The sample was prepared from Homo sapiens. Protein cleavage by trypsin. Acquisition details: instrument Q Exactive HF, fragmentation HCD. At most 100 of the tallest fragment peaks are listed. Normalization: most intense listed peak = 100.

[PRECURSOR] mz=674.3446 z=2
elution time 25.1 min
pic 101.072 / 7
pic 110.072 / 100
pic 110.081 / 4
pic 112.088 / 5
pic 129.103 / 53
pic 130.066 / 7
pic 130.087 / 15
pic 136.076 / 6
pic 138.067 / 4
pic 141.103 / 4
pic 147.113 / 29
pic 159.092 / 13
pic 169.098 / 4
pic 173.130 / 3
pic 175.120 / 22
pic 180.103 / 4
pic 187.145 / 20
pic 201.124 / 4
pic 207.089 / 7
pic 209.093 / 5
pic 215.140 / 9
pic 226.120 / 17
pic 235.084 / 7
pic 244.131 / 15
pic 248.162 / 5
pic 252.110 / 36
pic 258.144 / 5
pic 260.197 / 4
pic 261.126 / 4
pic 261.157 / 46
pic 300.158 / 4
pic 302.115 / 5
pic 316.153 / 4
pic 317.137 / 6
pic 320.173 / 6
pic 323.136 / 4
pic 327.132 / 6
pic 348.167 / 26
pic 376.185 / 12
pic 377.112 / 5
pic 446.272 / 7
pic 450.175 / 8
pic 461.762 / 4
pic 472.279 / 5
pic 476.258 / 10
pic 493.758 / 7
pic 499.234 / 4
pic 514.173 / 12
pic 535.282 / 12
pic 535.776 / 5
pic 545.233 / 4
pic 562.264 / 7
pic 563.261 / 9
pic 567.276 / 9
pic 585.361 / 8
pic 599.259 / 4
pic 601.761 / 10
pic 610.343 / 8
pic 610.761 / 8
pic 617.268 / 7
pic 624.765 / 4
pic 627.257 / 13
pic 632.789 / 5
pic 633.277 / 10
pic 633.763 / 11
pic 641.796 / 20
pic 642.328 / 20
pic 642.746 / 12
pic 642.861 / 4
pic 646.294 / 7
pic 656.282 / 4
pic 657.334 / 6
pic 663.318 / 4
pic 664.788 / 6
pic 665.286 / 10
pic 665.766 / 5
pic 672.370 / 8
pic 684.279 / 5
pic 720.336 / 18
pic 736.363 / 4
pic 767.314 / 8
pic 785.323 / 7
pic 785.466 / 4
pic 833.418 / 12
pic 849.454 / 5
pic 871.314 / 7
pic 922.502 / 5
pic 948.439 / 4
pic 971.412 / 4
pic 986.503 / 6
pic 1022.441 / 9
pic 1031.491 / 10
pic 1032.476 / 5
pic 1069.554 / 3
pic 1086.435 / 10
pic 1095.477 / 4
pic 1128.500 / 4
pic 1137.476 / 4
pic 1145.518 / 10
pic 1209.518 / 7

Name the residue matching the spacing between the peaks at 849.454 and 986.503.
The match is histidine (H): gap 137.049, residue mass 137.059.

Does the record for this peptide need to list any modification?
Yes, the following: oxidation on M3 and oxidation on M6.

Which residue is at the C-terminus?
Lysine, symbol K.

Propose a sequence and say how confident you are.
#1 TIM(+15.99)HLM(+15.99)INNTK | 99%

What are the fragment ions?
immonium H	110.07
y1-H2O+	129.10
y1-NH3+	130.09
y1+	147.11
a2+	187.15
b2+	215.14
y2+	248.16
y8-CH4SO++	461.76
y8++	493.76
b4+	499.23
y9++	567.28
y6-CH4SO+	672.37
y6+	736.36
y7+	849.45
y8+	986.50